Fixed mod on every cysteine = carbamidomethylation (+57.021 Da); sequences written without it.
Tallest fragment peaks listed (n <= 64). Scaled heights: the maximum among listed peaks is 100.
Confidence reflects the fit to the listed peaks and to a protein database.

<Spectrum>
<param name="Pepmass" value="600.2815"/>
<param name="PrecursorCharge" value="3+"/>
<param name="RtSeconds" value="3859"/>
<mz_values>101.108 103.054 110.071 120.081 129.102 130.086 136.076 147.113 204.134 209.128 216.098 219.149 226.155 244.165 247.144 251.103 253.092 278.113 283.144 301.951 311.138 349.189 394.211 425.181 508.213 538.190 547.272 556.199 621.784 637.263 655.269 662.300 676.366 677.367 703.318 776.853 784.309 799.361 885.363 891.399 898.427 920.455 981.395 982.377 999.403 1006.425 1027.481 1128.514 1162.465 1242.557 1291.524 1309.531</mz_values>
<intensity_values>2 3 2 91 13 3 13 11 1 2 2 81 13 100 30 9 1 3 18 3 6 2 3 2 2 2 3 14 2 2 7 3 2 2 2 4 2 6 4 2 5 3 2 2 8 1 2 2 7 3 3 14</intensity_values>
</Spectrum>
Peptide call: FVFYNTEVHDTSDPK
Estimated probability: 99%
Precursor error: +0.9 ppm
Share of listed intensity explained: 82%
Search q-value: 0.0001
Taxon: Arabidopsis thaliana
Observed mass: 1797.823 Da
Labelled peaks:
* 101.108 = K immonium
* 110.071 = H immonium
* 120.081 = F immonium
* 129.102 = y1-18
* 130.086 = y1-17
* 136.076 = Y immonium
* 147.113 = y1
* 216.098 = internal-NT
* 219.149 = a2
* 226.155 = y2-18
* 244.165 = y2
* 247.144 = b2
* 253.092 = internal-HD
* 278.113 = internal-YN
* 283.144 = internal-FY-28
* 311.138 = internal-FY
* 394.211 = b3
* 425.181 = internal-FYN
* 547.272 = y5
* 621.784 = y11^2
* 662.300 = y6
* 703.318 = y12^2
* 776.853 = y13^2
* 799.361 = y7
* 898.427 = y8
* 1027.481 = y9
* 1128.514 = y10
* 1242.557 = y11

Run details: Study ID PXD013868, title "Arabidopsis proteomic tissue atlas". The sample derives from Arabidopsis thaliana. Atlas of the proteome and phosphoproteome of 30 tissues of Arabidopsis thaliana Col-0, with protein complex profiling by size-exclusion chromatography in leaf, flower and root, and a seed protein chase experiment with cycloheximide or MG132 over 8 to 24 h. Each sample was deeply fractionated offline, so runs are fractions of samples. Sample conditions: strain: Columbia-0; genotype: wild type. Protein cleavage by trypsin. Acquisition details: instrument Q Exactive HF, fragmentation HCD.